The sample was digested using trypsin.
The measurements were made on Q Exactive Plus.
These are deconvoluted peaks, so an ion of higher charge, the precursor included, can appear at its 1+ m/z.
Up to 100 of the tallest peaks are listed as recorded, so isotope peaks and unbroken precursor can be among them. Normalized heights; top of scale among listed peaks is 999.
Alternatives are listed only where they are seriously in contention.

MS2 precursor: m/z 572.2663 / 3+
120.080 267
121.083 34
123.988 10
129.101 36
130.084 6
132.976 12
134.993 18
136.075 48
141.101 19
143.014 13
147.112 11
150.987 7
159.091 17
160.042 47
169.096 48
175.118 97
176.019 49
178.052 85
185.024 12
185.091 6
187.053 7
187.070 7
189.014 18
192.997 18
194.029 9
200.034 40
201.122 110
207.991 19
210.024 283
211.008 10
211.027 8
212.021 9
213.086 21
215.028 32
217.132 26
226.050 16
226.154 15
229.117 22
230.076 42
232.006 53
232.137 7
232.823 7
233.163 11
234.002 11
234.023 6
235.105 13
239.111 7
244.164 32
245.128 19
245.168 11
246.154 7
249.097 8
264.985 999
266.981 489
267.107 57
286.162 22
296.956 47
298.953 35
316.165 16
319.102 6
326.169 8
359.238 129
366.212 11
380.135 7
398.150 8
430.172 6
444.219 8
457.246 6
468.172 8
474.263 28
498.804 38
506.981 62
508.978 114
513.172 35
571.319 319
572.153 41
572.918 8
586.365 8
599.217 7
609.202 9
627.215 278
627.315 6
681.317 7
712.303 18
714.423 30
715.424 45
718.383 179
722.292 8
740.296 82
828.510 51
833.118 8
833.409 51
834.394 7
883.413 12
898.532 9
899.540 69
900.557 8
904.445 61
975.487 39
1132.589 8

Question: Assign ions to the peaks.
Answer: 627.215 (b5); 120.080 (imm F); 718.383 (y6); 359.238 (y3); 175.118 (y1); 740.296 (b6); 904.445 (y8); 267.107 (b2); 833.409 (y7); 975.487 (y9); 513.172 (b4); 121.083 (imm F 13C); 474.263 (y4); 286.162 (y5++); 712.303 (a6); 609.202 (b5-H2O); 722.292 (b6-H2O); 249.097 (b2-H2O); 326.169 (int(PDL)); 398.150 (b3); 239.111 (a2); 380.135 (b3-H2O); 599.217 (a5); 246.154 (y2)

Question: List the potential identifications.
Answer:
- HEMDNIAADFPDLAR [99%]